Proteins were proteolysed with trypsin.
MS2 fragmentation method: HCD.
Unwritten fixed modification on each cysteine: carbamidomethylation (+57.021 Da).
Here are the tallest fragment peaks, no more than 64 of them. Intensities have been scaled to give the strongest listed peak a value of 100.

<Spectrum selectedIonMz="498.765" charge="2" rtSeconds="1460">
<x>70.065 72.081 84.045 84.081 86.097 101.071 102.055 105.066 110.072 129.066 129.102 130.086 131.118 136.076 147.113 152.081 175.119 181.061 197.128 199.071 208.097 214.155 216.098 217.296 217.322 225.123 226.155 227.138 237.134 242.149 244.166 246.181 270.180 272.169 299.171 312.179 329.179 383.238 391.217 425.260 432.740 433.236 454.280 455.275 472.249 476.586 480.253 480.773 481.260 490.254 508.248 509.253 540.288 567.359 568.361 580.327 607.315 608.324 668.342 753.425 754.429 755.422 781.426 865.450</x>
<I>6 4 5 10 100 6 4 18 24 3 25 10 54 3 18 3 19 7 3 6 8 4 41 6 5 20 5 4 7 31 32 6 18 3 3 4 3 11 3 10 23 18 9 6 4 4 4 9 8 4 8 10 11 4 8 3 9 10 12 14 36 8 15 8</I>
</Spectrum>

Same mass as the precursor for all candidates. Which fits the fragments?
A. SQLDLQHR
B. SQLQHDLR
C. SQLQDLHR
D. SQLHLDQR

SQLQDLHR, choice C. The number of matched b and y ions is 7 for A, 7 for B, 9 for C and 6 for D.

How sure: 0.99
Interpreted peaks: 84.045: imm. Q-NH3, 86.097: imm. L/I, 101.071: imm. Q, 110.072: imm. H, 175.119: y_1, 199.071: b_2-NH3, 216.098: b_2, 312.179: y_2, 329.179: b_3, 391.217: y_6^2, 425.260: y_3, 490.254: prec-NH3^2, 540.288: y_4, 668.342: y_5, 781.426: y_6